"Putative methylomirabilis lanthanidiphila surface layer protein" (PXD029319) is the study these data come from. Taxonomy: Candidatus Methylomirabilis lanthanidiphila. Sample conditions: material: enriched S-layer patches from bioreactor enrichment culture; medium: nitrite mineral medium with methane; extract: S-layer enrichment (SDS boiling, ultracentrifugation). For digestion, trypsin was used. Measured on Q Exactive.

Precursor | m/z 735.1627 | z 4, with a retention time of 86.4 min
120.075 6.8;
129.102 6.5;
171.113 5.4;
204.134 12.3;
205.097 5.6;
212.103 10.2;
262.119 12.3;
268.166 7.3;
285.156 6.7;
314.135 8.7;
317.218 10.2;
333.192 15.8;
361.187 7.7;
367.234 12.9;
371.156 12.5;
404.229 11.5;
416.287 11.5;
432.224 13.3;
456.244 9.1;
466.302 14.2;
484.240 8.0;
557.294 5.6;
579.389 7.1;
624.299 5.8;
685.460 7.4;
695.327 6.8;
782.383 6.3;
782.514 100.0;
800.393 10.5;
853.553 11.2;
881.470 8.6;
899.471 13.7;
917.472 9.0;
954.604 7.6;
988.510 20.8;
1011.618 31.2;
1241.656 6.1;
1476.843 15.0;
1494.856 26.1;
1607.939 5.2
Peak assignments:
ion	m/z
y2	204.134
y3	317.218
y4	416.287
y7	685.460
y8	782.514
y9	853.553
y10	954.604
y11	1011.618
y16	1494.856
y17	1607.939
b2	205.097
b3	262.119
b4	361.187
b5	432.224
b10	917.472
b11	988.510
y1-H2O	129.102
y16-H2O	1476.843
b9-H2O	800.393
b10-H2O	899.471
b14-H2O	1241.656
a4	333.192
a5	404.229
int(VA)	171.113
int(VAP)	268.166
int(GGVA)	285.156
int(PTD)	314.135
int(PGLV)	367.234
int(PTDG)	371.156
int(PGLVV)	466.302
int(PTDGI)	484.240
int(PTTSVA)	557.294
int(PGLVVI)	579.389
Peptide call: FGGVAPTTSVALGTALPTDGIGTAPGLVVIGK
Reliability: 0.99
Theoretical neutral mass: 2936.6223 Da
Matched intensity: 90%
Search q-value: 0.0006
Source protein: IPTL-CTERM protein sorting domain-containing protein (MELA_00855, A0A564ZIL9)
Organism: Candidatus Methylomirabilis